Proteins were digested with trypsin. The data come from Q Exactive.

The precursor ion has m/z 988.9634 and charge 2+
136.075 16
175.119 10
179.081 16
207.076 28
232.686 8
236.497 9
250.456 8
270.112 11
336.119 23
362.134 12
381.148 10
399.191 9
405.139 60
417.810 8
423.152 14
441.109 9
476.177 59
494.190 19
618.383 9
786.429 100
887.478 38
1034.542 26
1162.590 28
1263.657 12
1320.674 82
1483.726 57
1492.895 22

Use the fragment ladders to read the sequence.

Precursor record: m/z 988.9634 | charge 2+ | neutral mass 1975.912 Da.

The y ladder begins at 19.018 (water plus a proton) and is read from the C-terminus:
y1 175.119: +156.101 = R
y ion 786.429: +611.310 = an unread stretch
y ion 887.478: +101.049 = T
y ion 1034.542: +147.064 = F
y ion 1162.590: +128.048 = Q
y ion 1263.657: +101.067 = T
y ion 1320.674: +57.017 = G
y ion 1483.726: +163.052 = Y
End of the y ladder to MH+: 493.19 = an unread stretch

Reading the b ions from the N-terminus, with a proton (1.007) as the start:
b1 207.076: +206.069 = Y with the terminal +43.01
b2 336.119: +129.043 = E
b3 423.152: +87.033 = S
b4 494.190: +71.038 = A

That gives (+43.01)-YESAYGTQFT<611.310>R; these steps do not settle the rest.

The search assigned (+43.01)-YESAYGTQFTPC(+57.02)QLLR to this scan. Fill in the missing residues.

PC(+57.02)QLL accounts for the 611.310 gap (calc. 611.310).
Total: 1975.910 Da calculated, 1975.912 Da from the precursor.

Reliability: high
Fragment annotation:
ion	m/z
y1+	175.119
y6+	786.429
y7+	887.478
y8+	1034.542
y9+	1162.590
y10+	1263.657
y11+	1320.674
y12+	1483.726
b1+	207.076
b2+	336.119
b3+	423.152
b4+	494.190
b3-H2O+	405.139
b4-H2O+	476.177
a1+	179.081
imm(Y)	136.075